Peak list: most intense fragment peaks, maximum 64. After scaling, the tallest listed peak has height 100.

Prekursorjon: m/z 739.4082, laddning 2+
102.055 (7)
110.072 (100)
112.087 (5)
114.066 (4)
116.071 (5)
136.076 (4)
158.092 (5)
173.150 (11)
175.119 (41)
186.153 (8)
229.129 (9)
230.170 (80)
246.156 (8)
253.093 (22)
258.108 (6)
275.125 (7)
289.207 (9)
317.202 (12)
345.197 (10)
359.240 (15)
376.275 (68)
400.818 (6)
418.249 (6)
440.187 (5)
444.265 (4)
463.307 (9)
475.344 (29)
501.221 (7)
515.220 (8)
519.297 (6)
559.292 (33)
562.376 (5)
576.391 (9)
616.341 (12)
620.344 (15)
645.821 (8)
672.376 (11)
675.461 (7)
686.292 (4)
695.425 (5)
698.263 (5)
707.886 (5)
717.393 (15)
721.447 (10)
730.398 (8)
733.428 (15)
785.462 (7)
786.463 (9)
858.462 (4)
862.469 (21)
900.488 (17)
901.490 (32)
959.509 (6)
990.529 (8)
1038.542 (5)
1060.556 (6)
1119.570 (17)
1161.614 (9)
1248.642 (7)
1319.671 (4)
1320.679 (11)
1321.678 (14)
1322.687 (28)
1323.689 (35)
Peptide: [TMT6plex]-STTTLEQEIAR
Estimated confidence: high, 99%
Other contenders: n/a
PTMs: a TMT 6/10/11-plex tag on the N-terminus
Molecular formula: C59[13C]4H109N16[15N]O23
Calculated monoisotopic mass: 1476.7987 Da
Mass error: +2.1 ppm
Backbone bonds with an ion: 10 of 10
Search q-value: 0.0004
From protein: DnaJ homolog subfamily C member 17 (Dnajc17, D3ZSC8)
Location: 120-130
Organism: Rattus norvegicus
Measured neutral mass: 1476.802 Da
Peak annotations:
102.055 (7) imm(E)
110.072 (100) ?
112.087 (5) imm(R-NH3)
114.066 (4) ?
116.071 (5) ?
136.076 (4) ?
158.092 (5) y1-NH3
173.150 (11) ?
175.119 (41) y1
186.153 (8) ?
229.129 (9) y2-NH3
230.170 (80) tag ion
246.156 (8) y2
253.093 (22) ?
258.108 (6) ?
275.125 (7) ?
289.207 (9) a1
317.202 (12) b1
345.197 (10) ?
359.240 (15) y3
376.275 (68) ?
400.818 (6) ?
418.249 (6) b2
440.187 (5) ?
444.265 (4) ?
463.307 (9) ?
475.344 (29) ?
501.221 (7) ?
515.220 (8) ?
519.297 (6) b3
559.292 (33) ?
562.376 (5) ?
576.391 (9) ?
616.341 (12) y5
620.344 (15) b4
645.821 (8) ?
672.376 (11) ?
675.461 (7) ?
686.292 (4) ?
695.425 (5) ?
698.263 (5) ?
707.886 (5) ?
717.393 (15) ?
721.447 (10) ?
730.398 (8) parent-H2O 2+
733.428 (15) b5
785.462 (7) ?
786.463 (9) ?
858.462 (4) y7
862.469 (21) b6
900.488 (17) ?
901.490 (32) ?
959.509 (6) y8
990.529 (8) b7
1038.542 (5) ?
1060.556 (6) y9
1119.570 (17) b8
1161.614 (9) y10
1248.642 (7) ?
1319.671 (4) ?
1320.679 (11) ?
1321.678 (14) ?
1322.687 (28) ?
1323.689 (35) ?

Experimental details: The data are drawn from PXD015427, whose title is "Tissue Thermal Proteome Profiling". Species sampled: Rattus norvegicus. Proteins were digested with trypsin. Acquisition details: instrument Q Exactive, fragmentation HCD.